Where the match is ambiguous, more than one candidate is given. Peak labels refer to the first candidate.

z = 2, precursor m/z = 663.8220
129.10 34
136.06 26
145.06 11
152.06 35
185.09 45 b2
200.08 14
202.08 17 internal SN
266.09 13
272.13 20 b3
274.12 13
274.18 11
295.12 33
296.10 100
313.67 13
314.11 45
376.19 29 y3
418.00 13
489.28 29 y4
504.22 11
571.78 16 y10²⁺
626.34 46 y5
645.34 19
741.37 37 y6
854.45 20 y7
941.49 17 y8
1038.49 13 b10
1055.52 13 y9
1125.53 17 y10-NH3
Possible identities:
1) (+42.01)-AASNSLDHLSNR: near certain
Matched intensity: 45%
Bond coverage: 9 of 11
Protein: Pyruvate kinase (AFUA_6G07430, Q4WN66)
Location: 2-13
Measured neutral mass: 1325.629 Da
Order not fixed by the main ion series: A1-A2, N11-R12

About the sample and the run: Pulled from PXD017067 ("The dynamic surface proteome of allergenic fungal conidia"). Live conidia washed in ammonium bicarbonate, shaved with trypsin for 5 min, filtered and dried; secreted proteins purified by C4 SPE and digested. Nano-RSLC C18 reversed-phase, Q Exactive Plus/HF, positive mode, Top10 DDA with HCD. Sample conditions: strain: CEA10; material: resting conidia. Digestion of the proteins employed trypsin.